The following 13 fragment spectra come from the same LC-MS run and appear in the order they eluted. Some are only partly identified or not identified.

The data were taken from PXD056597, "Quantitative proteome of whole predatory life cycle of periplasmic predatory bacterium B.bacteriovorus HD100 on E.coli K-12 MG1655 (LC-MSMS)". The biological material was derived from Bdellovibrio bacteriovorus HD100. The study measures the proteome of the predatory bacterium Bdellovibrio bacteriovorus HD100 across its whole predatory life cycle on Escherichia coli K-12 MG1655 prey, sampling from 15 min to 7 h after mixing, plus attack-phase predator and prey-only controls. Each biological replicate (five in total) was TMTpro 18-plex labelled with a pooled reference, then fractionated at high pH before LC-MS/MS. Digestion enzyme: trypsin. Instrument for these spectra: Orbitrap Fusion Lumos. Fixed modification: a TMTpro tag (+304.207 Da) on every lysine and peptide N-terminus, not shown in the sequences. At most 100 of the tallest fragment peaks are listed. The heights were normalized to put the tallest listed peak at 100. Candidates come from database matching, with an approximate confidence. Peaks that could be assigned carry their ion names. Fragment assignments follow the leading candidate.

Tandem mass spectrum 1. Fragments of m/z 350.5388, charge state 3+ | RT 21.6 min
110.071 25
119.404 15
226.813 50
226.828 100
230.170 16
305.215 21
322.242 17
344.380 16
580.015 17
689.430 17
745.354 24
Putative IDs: no reliable match
Precursor neutral mass: 1048.595 Da

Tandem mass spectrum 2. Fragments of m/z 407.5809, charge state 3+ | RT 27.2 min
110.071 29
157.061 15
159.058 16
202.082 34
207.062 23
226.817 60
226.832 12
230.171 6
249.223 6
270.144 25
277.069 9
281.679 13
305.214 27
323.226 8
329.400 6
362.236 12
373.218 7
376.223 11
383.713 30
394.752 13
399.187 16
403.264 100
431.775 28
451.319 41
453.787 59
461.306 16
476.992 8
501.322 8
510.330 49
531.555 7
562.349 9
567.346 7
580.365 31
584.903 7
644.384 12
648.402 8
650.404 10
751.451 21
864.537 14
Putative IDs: no confident match
Precursor neutral mass: 1219.721 Da

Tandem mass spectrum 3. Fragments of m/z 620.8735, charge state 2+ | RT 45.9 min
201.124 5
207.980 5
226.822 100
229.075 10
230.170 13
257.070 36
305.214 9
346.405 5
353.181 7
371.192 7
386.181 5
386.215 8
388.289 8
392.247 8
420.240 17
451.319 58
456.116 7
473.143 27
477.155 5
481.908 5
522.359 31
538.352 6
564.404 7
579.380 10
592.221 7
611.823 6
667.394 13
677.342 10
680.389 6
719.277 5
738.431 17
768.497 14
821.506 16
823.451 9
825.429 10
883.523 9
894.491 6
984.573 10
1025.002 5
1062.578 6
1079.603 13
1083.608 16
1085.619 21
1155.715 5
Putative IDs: not identified
Precursor neutral mass: 1239.732 Da

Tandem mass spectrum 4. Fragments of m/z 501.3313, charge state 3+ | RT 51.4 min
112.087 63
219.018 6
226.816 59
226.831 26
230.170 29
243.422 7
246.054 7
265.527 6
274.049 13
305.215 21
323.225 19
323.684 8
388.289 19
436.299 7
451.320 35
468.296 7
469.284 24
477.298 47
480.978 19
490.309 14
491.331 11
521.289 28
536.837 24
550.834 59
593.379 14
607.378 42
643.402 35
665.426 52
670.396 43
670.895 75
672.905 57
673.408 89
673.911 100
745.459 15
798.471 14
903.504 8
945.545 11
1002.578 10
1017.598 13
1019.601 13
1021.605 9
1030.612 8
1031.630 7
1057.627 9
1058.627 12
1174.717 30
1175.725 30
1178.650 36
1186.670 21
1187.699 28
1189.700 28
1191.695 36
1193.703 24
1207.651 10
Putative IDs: unidentified
Precursor neutral mass: 1500.972 Da

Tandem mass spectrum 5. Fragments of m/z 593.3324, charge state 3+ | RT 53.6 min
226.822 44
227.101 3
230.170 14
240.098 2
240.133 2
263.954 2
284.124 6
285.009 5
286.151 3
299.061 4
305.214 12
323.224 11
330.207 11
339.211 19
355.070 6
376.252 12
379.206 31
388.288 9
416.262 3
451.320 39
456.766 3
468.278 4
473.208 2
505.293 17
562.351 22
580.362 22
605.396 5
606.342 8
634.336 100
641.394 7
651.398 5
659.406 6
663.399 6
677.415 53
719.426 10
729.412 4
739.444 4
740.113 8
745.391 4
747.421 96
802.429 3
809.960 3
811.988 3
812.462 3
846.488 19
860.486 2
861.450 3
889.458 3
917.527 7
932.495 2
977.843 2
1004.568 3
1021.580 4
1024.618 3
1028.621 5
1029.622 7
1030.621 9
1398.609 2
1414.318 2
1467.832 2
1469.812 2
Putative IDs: no confident match
Precursor neutral mass: 1776.975 Da

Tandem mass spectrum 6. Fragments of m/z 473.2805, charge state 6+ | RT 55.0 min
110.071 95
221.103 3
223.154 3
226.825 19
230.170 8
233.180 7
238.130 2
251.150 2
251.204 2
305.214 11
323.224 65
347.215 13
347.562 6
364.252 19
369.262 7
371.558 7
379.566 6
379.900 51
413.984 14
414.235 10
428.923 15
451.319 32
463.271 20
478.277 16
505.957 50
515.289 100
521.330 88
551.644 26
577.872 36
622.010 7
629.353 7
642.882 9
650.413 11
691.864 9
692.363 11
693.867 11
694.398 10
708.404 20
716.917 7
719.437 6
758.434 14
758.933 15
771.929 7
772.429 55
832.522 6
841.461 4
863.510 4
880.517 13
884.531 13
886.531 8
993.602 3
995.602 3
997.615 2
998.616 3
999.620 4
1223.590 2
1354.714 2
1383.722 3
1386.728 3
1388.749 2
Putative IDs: no reliable match
Precursor neutral mass: 2833.639 Da

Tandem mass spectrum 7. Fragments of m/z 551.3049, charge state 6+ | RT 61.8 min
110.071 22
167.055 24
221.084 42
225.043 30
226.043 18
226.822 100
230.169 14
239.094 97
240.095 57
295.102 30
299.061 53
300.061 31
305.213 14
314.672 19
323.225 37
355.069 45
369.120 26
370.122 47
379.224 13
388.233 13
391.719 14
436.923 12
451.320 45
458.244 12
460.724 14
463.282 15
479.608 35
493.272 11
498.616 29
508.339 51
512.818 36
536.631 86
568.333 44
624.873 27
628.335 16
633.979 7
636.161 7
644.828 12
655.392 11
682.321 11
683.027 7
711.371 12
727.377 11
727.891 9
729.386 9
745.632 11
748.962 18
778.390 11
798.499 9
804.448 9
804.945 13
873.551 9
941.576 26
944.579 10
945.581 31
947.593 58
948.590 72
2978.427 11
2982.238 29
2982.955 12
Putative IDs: unassigned
Precursor neutral mass: 3301.786 Da

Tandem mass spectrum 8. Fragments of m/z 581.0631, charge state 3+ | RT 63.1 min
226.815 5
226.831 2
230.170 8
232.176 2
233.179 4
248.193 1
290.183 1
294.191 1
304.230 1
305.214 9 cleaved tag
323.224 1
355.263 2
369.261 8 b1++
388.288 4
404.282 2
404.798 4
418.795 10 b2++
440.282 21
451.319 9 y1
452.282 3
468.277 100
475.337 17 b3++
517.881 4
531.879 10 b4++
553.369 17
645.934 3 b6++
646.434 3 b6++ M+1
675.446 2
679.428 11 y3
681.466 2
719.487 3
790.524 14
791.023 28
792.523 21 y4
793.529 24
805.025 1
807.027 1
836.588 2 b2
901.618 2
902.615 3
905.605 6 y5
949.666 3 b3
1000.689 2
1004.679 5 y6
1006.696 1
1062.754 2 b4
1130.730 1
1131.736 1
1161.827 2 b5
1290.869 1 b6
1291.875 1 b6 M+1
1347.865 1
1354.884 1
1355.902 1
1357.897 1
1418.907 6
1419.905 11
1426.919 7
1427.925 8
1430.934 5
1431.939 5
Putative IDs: {"KVLIVEK": "85%"}
PTMs: only the fixed ones
Molecular formula: C63[13C]21H148N12[15N]6O19
Precursor mass error: -1.2 ppm
Backbone bonds with an ion: 6 of 6
Taxon: Bdellovibrio bacteriovorus
Precursor neutral mass: 1740.167 Da

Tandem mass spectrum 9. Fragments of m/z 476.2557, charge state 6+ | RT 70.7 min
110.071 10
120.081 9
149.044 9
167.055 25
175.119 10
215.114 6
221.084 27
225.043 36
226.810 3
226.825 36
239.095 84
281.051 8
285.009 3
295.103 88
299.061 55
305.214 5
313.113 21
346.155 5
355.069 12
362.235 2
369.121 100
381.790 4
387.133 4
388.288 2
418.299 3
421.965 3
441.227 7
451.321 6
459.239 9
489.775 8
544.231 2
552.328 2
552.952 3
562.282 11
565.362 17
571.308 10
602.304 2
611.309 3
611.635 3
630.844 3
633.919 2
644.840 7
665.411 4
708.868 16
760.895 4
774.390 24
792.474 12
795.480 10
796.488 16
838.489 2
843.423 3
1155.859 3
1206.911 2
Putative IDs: no peptide assigned
Precursor neutral mass: 2851.491 Da

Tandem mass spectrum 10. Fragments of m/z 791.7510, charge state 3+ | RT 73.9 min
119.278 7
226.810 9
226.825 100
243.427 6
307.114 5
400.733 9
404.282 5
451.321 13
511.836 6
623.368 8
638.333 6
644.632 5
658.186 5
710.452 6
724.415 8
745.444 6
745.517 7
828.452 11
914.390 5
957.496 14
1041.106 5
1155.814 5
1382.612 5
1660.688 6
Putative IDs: no confident match
Precursor neutral mass: 2372.231 Da

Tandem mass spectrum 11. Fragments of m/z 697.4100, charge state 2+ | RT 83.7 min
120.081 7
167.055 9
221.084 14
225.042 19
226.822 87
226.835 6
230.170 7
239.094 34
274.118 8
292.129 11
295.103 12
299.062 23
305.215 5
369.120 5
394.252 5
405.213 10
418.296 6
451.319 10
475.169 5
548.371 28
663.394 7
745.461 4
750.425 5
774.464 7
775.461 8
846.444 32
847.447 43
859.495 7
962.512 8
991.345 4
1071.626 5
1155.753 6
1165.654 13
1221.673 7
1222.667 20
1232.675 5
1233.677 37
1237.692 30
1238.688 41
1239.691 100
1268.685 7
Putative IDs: none found
Precursor neutral mass: 1392.805 Da

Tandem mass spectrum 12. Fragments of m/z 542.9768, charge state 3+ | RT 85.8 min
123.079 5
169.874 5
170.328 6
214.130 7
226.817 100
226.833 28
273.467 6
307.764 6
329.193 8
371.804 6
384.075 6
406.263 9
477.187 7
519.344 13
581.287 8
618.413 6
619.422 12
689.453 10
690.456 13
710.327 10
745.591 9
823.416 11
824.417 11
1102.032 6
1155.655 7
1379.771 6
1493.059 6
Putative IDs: no confident match
Precursor neutral mass: 1625.909 Da

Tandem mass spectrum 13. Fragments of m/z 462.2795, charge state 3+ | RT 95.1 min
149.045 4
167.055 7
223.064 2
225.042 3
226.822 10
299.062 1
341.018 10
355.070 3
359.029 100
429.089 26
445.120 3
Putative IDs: unidentified
Precursor neutral mass: 1383.817 Da